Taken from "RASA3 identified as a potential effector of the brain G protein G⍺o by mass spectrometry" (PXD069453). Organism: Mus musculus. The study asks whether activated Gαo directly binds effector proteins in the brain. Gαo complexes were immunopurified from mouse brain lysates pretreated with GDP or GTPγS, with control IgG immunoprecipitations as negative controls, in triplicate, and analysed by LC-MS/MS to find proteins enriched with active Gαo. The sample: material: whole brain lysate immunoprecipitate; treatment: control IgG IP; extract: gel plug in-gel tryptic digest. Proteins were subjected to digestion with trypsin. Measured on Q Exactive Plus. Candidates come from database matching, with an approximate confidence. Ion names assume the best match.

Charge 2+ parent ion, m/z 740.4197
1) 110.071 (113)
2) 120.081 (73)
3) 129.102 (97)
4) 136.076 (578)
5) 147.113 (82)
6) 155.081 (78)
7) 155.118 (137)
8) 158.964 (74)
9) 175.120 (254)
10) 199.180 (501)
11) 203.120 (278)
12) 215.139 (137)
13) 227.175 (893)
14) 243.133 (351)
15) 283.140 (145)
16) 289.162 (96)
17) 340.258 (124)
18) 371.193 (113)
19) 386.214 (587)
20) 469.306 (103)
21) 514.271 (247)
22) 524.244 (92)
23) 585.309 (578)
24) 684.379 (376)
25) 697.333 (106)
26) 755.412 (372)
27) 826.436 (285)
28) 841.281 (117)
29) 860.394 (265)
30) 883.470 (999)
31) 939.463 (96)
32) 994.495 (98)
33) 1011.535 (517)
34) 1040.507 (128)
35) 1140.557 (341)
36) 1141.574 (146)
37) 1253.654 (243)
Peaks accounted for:
883.470,y(9)
227.175,b(2)
386.214,y(3)
585.309,y(5)
1011.535,y(10)
199.180,a(2)
684.379,y(6)
755.412,y(7)
243.133,internal LE
1140.557,y(11)
175.120,y(1)
514.271,y(4)
1253.654,y(12)
215.139,internal LE-CO
340.258,b(3)
371.193,internal LEQ
469.306,b(4)
994.495,y(10)-NH3
289.162,y(2)
Rank 1: LLLEQGAAVAQPNR
Match confidence: 99%
Calculated mass: 1478.8205 Da
Precursor error: +2.9 ppm
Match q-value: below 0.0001
Protein: Protein TANC2 (Tanc2, A2A690)
Organism: Mus musculus
Observed mass: 1478.825 Da
Residues whose order the peaks leave open: G6-A7